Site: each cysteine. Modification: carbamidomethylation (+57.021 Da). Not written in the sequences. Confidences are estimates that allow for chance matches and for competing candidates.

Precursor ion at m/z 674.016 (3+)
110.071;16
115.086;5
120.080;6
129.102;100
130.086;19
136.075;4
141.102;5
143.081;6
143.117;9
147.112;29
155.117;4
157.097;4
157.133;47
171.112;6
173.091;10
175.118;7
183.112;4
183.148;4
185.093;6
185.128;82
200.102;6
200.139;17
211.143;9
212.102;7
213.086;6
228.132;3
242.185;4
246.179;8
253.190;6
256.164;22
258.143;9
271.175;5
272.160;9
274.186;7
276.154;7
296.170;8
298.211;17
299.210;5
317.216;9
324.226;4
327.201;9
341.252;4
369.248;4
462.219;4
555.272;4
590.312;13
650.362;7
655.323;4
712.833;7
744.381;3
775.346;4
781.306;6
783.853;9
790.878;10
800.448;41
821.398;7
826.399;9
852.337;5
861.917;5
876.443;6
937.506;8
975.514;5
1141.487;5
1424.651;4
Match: LALAAGVDDEQHPIGTDAVK - confident
PTMs: none
Calculated monoisotopic mass: 2019.0273 Da
Matched intensity: 75%
Observed mass: 2019.026 Da
Order taken from the database: L1-A2, G6-V7, D9-Q11, P13-I14, T16-D17
What each peak is:
- imm H, 110.071
- AA-CO internal, 115.086
- y1-H2O, 129.102
- y1-NH3, 130.086
- AA internal, 143.081
- IG-CO internal, 143.117
- y1, 147.112
- GV internal, 157.097
- a2, 157.133
- IG internal, 171.112
- PI-CO internal, 183.148
- b2, 185.128
- AAG internal, 200.102
- PI internal, 211.143
- AGV internal, 228.132
- y2, 246.179
- ALA internal, 256.164
- y5-H2O^2, 258.143
- IGT internal, 272.160
- b3, 298.211
- y3, 317.216
- ALAA internal, 327.201
- a4, 341.252
- b4, 369.248
- PIGTDA internal, 555.272
- y6, 590.312
- y12^2, 655.323
- y13^2, 712.833
- b15^2, 744.381
- y15^2, 790.878
- y8, 800.448
- y16^2, 826.399
- y17^2, 861.917
- y9, 937.506
- y13, 1424.651

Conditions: Protein digestion was performed with trypsin. Mass spectrometer: Q Exactive HF. Fragmentation method: HCD.